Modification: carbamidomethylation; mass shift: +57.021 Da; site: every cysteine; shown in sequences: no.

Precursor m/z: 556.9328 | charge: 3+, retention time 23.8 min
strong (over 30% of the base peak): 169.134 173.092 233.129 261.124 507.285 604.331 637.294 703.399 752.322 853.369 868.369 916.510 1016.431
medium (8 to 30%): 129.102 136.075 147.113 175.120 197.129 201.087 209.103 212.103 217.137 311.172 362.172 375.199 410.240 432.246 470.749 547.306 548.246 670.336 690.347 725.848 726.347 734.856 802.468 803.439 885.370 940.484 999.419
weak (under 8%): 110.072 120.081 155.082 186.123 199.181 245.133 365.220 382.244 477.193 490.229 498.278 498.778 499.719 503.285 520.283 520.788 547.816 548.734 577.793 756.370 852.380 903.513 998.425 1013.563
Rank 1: AEEGQDVHLEVETGR (almost certain, 99%)
Calculated mass: 1667.7751 Da
Precursor error: +0.9 ppm
Matched intensity: 17%
Bonds covered: 8 of 14
Protein match: Obscurin-like protein 1 (Obsl1, D3YYU8)
Position in protein: 1368-1382
Organism: Mus musculus
Observed mass: 1667.777 Da
Order taken from the database: A1-E2, G4-Q5, E10-G14
Labelled peaks: 175.120: y1 +R, 690.347: y6, 803.439: y7 +L, 940.484: y8 +H, 470.749: y8^2+, 520.283: y9^2+ +V, 577.793: y10^2+ +D, 670.336: y12^2+ +GQ, 734.856: y13^2+ +E, 201.087: b2 +AE, 490.229: b9^2+, 725.848: y13-18^2+, 726.347: y13-17^2+, 173.092: a2, 110.072: imm H
Looks chimeric with: VPNVVTAPTSK/2 at m/z 556.82, with 147.113: y1, 197.129: b2, 311.172: b3, 410.240: b4, 432.246: y4, 503.285: y5, 604.331: y6, 703.399: y7, 802.468: y8, 916.510: y9, 1013.563: y10

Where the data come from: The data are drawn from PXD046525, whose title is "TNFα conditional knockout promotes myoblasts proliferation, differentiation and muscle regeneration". The sample was obtained from Mus musculus. Recorded for this sample: material: primary myoblasts; genotype: floxed control (Tnf flox); time: 2 days differentiation; extract: nuclear protein fraction. Peptides were produced with trypsin as the protease. Instrument: Orbitrap Exploris 480; fragmentation: HCD.